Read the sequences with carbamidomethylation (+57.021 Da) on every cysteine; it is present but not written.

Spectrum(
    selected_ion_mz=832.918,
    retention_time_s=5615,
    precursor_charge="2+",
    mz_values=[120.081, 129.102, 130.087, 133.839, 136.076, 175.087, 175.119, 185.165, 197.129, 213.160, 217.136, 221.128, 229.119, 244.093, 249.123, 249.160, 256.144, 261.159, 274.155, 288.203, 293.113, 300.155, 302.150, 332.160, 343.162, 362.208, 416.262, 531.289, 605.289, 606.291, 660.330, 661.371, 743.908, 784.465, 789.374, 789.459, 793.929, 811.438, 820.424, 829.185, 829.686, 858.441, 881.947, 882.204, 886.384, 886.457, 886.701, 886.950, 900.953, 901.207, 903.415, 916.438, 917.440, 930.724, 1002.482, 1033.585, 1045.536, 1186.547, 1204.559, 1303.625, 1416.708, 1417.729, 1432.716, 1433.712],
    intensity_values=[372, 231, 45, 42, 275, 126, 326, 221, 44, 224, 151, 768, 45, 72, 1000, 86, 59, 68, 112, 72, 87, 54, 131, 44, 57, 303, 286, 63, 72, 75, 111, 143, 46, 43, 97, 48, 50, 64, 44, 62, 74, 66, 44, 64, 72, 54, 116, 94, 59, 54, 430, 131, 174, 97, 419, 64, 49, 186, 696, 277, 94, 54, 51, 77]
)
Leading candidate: TFLVW[Oxidation]VNEEDQIR, 0.45; else TFLVW[Oxidation]VNEEDQLR, 0.45
Assigned peaks (top candidate):
  120.081 imm F
  175.119 y1
  185.165 LV-CO internal
  213.160 LV internal
  221.128 a2
  244.093 NE internal
  249.123 b2
  261.159 FL internal
  274.155 VW[Oxidation]-CO internal
  288.203 y2
  302.150 VW[Oxidation] internal
  343.162 VNE internal
  362.208 b3
  416.262 y3
  531.289 y4
  660.330 y5
  789.374 y6
  886.384 y7-NH3
  903.415 y7
  1002.482 y8
  1186.547 y9-H2O
  1204.559 y9
  1303.625 y10
  1416.708 y11

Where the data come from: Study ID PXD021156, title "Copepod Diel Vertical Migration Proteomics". Experimental condition: organism: Pleuromamma xiphias; material: whole body (single copepod); setting: open ocean, subtropical Atlantic, plankton tow. Digested with trypsin. Mass spectrometer: Q Exactive. Fragmentation method: HCD.